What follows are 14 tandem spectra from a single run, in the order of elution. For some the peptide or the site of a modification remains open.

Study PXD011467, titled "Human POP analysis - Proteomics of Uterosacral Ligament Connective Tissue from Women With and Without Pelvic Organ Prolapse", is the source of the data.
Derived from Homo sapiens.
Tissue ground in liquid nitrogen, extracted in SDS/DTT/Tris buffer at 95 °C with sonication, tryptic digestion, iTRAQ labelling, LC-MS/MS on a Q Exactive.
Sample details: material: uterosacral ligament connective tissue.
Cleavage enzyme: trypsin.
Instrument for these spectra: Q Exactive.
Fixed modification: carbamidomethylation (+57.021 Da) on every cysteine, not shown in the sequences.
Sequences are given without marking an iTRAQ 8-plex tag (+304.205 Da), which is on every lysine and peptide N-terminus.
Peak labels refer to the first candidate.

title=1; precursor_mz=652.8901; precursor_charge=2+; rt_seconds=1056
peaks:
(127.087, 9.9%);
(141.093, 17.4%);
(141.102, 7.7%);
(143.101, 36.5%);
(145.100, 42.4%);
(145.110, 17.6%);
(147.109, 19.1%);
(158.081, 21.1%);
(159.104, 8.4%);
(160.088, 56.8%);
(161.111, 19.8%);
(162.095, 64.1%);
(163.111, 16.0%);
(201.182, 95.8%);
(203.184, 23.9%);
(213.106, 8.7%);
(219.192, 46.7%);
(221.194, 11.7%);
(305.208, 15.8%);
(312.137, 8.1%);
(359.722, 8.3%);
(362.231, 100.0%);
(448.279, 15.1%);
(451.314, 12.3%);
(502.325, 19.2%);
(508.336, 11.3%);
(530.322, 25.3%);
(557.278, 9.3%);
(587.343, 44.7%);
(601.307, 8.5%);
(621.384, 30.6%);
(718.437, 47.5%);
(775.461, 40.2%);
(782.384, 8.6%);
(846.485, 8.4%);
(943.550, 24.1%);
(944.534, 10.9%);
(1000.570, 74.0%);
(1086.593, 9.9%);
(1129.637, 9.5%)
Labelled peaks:
359.722: y4 2+
362.231: b1
451.314: y1
502.325: a3
508.336: y2
530.322: b3
587.343: b4
621.384: y3
718.437: y4
775.461: y5
846.485: y6
943.550: y7
Proposed peptide: GPAGPP[Oxidation]GK
Estimated probability: 75%

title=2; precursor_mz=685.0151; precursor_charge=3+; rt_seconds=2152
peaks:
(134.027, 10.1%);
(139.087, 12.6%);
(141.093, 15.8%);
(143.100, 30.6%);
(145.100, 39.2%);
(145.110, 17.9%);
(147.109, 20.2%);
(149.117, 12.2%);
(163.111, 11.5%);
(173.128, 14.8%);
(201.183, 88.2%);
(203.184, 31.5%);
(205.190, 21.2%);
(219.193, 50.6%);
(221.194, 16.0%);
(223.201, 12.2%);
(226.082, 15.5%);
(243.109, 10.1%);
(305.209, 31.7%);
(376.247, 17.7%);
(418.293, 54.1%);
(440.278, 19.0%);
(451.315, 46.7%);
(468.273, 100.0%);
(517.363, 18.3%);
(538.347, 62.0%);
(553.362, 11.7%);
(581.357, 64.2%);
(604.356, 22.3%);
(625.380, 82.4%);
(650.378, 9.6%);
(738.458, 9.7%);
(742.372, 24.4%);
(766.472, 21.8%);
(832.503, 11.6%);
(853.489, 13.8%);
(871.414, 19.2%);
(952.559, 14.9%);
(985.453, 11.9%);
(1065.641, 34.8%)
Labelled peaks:
305.209: intact tag
440.278: a1
451.315: y1
468.273: b1
538.347: y2
553.362: a2
581.357: b2
625.380: y3
738.458: y4
985.453: b5
Proposed peptide: YICEN[Deamidated]QDSISSK
Estimated probability: 55%

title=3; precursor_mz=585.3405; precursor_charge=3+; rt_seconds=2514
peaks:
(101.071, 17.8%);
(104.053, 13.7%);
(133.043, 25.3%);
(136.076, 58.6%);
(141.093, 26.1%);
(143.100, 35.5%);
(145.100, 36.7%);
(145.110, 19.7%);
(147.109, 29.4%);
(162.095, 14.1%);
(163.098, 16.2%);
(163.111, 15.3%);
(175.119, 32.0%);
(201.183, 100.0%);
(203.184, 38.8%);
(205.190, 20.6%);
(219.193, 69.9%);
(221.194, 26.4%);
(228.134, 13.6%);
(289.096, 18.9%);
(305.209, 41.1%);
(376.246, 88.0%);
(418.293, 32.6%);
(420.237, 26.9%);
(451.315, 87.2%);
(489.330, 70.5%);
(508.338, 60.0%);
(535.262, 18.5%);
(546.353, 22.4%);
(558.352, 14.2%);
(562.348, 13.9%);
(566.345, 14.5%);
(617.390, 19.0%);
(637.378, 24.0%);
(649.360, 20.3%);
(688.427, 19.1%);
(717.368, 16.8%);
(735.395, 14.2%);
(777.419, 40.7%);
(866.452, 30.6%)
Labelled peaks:
101.071: Q immonium
133.043: C(cam) immonium
305.209: intact tag
376.246: b1
451.315: y1
489.330: b2
508.338: y2
637.378: y3
649.360: b3
777.419: b4
Proposed peptide: AICQINLEGK
Estimated probability: 99%
Species: Homo sapiens

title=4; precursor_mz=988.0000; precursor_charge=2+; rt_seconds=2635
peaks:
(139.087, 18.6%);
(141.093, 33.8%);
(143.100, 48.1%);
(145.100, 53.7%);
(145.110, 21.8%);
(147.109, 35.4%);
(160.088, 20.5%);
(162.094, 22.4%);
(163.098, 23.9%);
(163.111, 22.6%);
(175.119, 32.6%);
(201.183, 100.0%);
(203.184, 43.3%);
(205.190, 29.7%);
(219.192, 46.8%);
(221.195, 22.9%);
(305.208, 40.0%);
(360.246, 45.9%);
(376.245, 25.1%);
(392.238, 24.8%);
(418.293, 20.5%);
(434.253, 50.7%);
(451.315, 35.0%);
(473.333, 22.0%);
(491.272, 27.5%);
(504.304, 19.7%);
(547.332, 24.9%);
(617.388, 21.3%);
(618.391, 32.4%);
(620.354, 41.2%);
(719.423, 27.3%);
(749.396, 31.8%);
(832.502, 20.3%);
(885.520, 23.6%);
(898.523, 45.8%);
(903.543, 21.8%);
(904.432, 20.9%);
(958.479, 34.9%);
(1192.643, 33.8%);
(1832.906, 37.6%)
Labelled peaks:
175.119: y1
491.272: b2
958.479: y10
Proposed peptide: GEMGPAGIP[Oxidation]GAP[Oxidation]GLMGAR
Estimated probability: 25%

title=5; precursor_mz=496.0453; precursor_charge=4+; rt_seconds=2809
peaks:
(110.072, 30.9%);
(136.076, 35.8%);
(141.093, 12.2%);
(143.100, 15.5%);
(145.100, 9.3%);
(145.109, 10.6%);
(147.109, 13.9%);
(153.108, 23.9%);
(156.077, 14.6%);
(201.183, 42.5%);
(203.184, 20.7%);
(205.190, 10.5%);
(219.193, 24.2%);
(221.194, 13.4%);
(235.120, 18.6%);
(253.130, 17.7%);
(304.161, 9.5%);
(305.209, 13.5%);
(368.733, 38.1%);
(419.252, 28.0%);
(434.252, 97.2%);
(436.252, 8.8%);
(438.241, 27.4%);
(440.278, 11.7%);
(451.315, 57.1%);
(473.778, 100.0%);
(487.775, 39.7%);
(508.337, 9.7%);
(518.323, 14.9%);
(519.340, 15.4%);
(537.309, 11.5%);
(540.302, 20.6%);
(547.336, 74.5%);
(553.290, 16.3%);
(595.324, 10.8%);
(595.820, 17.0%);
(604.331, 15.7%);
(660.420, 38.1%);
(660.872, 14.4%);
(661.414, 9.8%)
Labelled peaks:
305.209: intact tag
368.733: y3 2+
434.252: b1
451.315: y1
519.340: a2
540.302: y6 2+
547.336: b2
595.324: y7-H2O 2+
595.820: y7-NH3 2+
604.331: y7 2+
660.420: b3
660.872: y8 2+
Proposed peptide: EILLQVEDERK picked at isotope +1
Estimated probability: 99%
Species: Homo sapiens

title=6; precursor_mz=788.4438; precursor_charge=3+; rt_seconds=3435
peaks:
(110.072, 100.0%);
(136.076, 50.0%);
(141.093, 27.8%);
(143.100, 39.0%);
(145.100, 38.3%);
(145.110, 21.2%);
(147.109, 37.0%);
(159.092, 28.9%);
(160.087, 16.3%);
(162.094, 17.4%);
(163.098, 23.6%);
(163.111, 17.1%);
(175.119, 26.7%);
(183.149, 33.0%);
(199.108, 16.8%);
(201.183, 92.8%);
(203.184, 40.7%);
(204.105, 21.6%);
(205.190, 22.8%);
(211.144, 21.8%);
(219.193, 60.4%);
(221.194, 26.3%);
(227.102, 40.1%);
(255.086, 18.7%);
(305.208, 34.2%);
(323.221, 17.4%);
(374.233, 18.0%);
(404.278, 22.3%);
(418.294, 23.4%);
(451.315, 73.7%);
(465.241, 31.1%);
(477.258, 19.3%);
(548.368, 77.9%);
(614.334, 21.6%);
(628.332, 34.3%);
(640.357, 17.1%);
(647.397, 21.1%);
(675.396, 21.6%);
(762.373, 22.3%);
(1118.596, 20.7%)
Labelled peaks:
110.072: H immonium
451.315: y1
465.241: internal-DHVI
477.258: b2
628.332: b9 2+
647.397: a4
675.396: b4
1118.596: b8
Proposed peptide: GDVVLQSDHVIETLTK picked at isotope +1
Estimated probability: 30%
Could also be: LARGGLGEGEYAQRLQALR picked at isotope +1 (20%)

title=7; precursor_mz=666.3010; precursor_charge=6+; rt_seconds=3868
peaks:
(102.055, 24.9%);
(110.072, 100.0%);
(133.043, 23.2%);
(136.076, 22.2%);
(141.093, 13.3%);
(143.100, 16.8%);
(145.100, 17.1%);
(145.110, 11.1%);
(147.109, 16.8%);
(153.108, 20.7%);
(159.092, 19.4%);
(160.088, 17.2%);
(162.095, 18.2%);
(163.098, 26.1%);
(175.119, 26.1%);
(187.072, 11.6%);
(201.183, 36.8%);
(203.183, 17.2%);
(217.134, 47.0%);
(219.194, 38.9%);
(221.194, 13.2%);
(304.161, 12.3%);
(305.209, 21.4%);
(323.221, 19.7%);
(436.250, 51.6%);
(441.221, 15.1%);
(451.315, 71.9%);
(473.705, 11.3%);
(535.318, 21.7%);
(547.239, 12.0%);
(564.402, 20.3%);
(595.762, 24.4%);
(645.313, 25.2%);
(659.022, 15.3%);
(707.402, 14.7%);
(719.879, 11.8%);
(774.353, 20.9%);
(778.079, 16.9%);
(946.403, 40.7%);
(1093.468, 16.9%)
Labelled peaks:
102.055: E immonium
110.072: H immonium
133.043: C(cam) immonium
159.092: W immonium
175.119: y1
187.072: internal-GE
304.161: y2
436.250: b1
441.221: y3
473.705: y8 2+
535.318: b2
547.239: y9 2+
595.762: y10 2+
645.313: y5
707.402: b4
719.879: b10 2+
774.353: y6
946.403: y8
1093.468: y9
Proposed peptide: MVTALGTHWHPEHFCCVSCGEPFGDEGFHER picked at isotope +2
Estimated probability: 90%
Species: Homo sapiens

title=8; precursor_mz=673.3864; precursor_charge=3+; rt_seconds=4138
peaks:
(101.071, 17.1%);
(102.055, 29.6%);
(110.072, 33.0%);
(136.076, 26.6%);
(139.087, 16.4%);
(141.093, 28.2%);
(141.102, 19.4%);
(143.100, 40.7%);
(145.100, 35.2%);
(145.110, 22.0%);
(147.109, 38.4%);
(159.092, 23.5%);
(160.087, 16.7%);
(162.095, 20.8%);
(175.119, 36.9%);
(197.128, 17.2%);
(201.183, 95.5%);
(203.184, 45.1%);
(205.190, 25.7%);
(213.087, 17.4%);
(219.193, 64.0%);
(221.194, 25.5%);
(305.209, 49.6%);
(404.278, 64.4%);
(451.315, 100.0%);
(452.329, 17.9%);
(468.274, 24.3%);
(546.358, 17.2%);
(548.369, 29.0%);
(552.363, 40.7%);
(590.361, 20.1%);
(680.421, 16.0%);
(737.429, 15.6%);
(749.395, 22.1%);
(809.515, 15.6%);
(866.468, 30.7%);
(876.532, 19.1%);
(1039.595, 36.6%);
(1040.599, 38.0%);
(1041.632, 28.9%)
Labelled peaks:
102.055: E immonium
159.092: W immonium
305.209: intact tag
404.278: b1
451.315: y1
552.363: y2
590.361: b2
737.429: b3
809.515: y5
866.468: b4
1039.595: y7
1040.599: y7 isotope
Proposed peptide: VWFELTQ[Deamidated]GSITK
Estimated probability: 65%
Could also be: VWFELTQGSITK picked at isotope +1 (25%)
Species: Homo sapiens

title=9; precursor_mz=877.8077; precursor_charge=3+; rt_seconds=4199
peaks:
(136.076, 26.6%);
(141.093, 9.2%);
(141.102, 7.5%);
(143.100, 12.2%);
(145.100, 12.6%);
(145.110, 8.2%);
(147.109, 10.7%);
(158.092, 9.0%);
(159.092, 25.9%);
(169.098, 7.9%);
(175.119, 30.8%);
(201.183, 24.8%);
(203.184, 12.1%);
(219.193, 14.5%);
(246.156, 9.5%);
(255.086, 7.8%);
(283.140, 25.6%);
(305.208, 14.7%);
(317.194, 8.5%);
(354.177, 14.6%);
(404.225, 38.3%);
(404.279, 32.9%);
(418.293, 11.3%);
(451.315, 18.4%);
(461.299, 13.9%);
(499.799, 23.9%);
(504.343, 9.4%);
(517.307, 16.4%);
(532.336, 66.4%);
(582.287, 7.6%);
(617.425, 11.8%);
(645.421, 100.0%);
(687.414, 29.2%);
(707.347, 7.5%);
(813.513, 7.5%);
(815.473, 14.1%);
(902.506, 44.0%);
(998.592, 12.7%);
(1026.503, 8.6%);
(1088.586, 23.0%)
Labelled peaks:
136.076: Y immonium
158.092: y1-NH3
175.119: y1
246.156: y2
504.343: a2
532.336: b2
617.425: a3
645.421: b3
Proposed peptide: NLLYIYPQSLNFANRQGSAR picked at isotope +2
Estimated probability: 50%

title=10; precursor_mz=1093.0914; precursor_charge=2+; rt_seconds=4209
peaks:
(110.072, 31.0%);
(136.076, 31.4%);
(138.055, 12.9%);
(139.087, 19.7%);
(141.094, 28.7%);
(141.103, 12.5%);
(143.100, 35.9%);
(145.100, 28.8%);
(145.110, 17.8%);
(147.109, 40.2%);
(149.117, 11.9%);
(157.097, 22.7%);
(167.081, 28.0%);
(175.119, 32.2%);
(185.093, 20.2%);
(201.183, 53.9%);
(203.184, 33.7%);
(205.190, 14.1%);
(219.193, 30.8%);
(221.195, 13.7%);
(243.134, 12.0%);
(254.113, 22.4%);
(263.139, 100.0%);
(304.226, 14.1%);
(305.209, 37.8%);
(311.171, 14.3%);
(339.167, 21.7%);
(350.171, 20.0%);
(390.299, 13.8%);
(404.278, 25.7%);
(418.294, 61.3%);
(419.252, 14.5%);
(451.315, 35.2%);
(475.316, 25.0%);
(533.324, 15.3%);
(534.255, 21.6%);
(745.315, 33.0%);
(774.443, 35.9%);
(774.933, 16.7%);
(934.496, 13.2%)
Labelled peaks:
136.076: Y immonium
175.119: y1
390.299: a1
418.294: b1
475.316: b2
934.496: y10
Proposed peptide: IGLADYALESGGASVISTR picked at isotope +1
Estimated probability: 55%

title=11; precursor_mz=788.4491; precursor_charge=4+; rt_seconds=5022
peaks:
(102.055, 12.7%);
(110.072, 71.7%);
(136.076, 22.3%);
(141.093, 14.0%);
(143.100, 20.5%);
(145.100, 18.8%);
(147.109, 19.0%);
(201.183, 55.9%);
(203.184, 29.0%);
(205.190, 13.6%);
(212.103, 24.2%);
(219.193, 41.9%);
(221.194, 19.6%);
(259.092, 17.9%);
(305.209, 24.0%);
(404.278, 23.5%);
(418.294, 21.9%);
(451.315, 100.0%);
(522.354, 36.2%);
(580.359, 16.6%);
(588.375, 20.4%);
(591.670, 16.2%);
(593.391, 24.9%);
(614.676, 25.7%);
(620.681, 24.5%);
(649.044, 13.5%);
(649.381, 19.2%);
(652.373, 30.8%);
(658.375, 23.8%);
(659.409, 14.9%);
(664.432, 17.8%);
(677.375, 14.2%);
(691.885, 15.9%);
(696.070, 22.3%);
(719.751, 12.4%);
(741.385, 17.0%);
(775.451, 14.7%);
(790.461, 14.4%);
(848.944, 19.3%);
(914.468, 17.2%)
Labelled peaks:
102.055: E immonium
110.072: H immonium
404.278: b1
451.315: y1
522.354: y2
591.670: b10 3+
593.391: y3
620.681: b11 3+
658.375: b12 3+
664.432: y4
696.070: b13 3+
719.751: b14 3+
775.451: b4
Proposed peptide: VLEELHKAEDSLLAAEEAAAK picked at isotope +1
Estimated probability: 99%
Species: Homo sapiens

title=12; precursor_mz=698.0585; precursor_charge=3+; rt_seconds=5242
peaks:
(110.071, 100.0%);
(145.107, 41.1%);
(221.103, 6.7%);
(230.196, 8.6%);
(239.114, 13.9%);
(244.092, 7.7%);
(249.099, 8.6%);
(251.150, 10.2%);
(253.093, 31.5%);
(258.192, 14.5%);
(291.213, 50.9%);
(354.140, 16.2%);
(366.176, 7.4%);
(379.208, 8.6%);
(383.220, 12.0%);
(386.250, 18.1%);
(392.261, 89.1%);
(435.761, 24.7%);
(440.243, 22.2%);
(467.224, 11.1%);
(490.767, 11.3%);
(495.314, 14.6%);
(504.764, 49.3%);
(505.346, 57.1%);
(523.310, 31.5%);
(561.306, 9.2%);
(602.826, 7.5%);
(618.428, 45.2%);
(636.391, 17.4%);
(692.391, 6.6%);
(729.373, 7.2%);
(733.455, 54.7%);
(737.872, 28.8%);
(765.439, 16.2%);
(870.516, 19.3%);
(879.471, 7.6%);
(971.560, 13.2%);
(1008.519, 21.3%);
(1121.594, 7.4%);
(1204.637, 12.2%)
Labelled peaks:
765.439: y10 2+
1008.519: b6
1121.594: b7
Proposed peptide: EQLDAFIDQLYK picked at isotope +1
Estimated probability: 30%
Could also be: HETYRSTLRTLPGTR (20%)

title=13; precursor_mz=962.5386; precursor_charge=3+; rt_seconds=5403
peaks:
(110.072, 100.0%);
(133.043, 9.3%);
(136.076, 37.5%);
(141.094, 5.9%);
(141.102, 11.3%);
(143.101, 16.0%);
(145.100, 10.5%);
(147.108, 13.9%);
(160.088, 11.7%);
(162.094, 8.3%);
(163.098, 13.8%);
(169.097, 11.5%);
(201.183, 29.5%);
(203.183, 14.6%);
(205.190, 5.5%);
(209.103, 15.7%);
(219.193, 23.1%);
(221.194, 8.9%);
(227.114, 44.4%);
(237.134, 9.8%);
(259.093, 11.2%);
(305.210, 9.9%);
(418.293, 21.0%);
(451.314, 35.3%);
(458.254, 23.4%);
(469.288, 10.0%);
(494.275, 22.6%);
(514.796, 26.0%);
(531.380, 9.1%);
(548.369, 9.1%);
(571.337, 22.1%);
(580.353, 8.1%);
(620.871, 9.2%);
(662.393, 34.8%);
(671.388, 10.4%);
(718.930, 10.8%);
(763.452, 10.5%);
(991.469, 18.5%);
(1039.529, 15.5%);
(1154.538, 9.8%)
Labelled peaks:
110.072: H immonium
133.043: C(cam) immonium
141.102: internal-PA-CO
169.097: internal-PA
209.103: y2-H2O
227.114: y2
237.134: internal-VH
305.210: intact tag
418.293: b1
458.254: b5 2+
494.275: y5
514.796: b6 2+
531.380: b2
571.337: b7 2+
620.871: b8 2+
662.393: b9-H2O 2+
671.388: b9 2+
718.930: b10-H2O 2+
763.452: b11 2+
1039.529: y10
Proposed peptide: LLSHCLLVTLAAHLPAEFTPAVHA
Estimated probability: 90%
Species: Homo sapiens

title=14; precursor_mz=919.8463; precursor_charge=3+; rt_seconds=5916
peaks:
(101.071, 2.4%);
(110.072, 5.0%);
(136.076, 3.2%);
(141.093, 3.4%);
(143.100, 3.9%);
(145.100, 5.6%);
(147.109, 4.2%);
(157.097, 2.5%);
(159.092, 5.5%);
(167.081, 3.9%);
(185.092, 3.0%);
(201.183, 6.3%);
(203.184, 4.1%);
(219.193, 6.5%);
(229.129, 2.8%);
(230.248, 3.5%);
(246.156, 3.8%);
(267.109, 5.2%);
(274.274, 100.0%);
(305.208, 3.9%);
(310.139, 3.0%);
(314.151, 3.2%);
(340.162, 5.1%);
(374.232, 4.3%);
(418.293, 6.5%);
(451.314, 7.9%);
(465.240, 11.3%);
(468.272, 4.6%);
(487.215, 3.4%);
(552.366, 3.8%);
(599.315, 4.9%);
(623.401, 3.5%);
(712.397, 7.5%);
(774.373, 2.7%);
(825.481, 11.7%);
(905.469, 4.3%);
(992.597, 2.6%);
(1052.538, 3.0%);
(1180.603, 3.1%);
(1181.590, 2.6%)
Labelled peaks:
101.071: Q immonium
136.076: Y immonium
159.092: W immonium
451.314: y1
468.272: b1
552.366: y2
599.315: b2
623.401: y3
712.397: b3
825.481: b4
992.597: y6
Proposed peptide: YMLLPNQVWDSIIQQATK picked at isotope +1
Estimated probability: 85%
Species: Homo sapiens